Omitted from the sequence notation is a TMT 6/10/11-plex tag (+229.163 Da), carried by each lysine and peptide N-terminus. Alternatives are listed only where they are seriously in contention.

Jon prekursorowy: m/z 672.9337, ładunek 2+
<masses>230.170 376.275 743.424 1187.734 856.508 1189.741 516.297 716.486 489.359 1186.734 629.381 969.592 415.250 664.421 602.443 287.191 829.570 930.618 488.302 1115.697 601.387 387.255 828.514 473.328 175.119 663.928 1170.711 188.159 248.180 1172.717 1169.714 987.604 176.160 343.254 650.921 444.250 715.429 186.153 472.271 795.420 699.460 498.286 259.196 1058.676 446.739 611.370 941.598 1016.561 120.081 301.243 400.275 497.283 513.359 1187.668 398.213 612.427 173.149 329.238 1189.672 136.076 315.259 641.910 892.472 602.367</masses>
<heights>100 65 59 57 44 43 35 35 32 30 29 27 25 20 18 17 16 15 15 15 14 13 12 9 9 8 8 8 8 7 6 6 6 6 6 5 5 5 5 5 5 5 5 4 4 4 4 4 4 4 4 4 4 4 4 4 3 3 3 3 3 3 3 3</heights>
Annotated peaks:
y1 +K: 376.275
y2 +L: 489.359
y3 +L: 602.443
y4 +N: 716.486
y5 +I: 829.570
y6 +T: 930.618
y7 +Q: 1058.676
b1 +G: 287.191
b2 +Q: 415.250
b3 +T: 516.297
b4 +I: 629.381
b5 +N: 743.424
b6 +L: 856.508
b7 +L: 969.592
y4-NH3: 699.460
b3-H2O: 498.286
b4-H2O: 611.370
a1: 259.196
a2: 387.255
a3: 488.302
a4: 601.387
a5: 715.429
a6: 828.514
a7: 941.598
precursor-H2O++: 663.928
precursor-NH3++: 664.421
intact tag: 230.170
ID: GQTINLLK
Estimated probability: 99%
Competing matches: -
PTMs: only the fixed ones
Monoisotopic mass: 1343.8542 Da
Precursor mass error: -1.0 ppm
Bond coverage: 7 of 7
Protein match: Phosphatidylinositol 4-kinase alpha (Pi4KIIIalpha, Q9U1K8)
Location: 2109-2116
Taxon: Drosophila melanogaster
Precursor neutral mass: 1343.853 Da
Order not fixed by the main ion series: none

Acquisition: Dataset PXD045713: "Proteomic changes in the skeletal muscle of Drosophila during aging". The sample comes from Drosophila melanogaster. Conditions of this sample: run type: fraction series; strain: w1118; material: thorax (skeletal muscle), male; mixed conditions: age 1 week and 8 weeks; fraction: 6. The peptides result from digestion with trypsin. Spectra from Orbitrap Fusion, fragmentation method HCD.